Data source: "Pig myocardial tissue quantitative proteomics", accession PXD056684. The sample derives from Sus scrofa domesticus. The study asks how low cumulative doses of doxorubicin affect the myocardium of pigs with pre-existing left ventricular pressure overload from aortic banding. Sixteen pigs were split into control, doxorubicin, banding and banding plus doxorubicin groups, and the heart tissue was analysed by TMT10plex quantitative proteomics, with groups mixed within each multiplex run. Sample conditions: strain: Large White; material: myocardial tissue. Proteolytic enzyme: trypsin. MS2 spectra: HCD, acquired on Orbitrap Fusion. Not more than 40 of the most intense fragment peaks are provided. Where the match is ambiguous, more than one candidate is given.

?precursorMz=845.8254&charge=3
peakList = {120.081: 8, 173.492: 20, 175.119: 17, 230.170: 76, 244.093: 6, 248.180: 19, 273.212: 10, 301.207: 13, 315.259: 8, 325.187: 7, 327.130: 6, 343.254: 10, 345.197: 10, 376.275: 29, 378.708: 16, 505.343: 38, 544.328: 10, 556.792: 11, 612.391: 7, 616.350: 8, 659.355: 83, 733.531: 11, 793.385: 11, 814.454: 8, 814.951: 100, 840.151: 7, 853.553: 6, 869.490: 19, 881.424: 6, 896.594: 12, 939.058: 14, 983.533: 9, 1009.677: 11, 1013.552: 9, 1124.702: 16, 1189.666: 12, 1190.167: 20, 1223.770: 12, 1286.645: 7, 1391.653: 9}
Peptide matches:
1. (+229.16)-NK(+72.02)DPLNETVVDLYK(+229.16)K(+229.16) - likely
Precursor neutral mass: 2534.454 Da
Marked peaks: 230.170 intact tag, 244.093 internal NE, 325.187 internal PLN, 376.275 y1+, 378.708 b4++, 505.343 y4++, 544.328 b2+, 556.792 b7++, 612.391 y6++, 659.355 b3+, 733.531 y2+, 840.151 p-NH3+++, 869.490 b5+, 896.594 y3+, 939.058 y12++, 983.533 b6+, 1009.677 y4+, 1124.702 y5+, 1223.770 y6+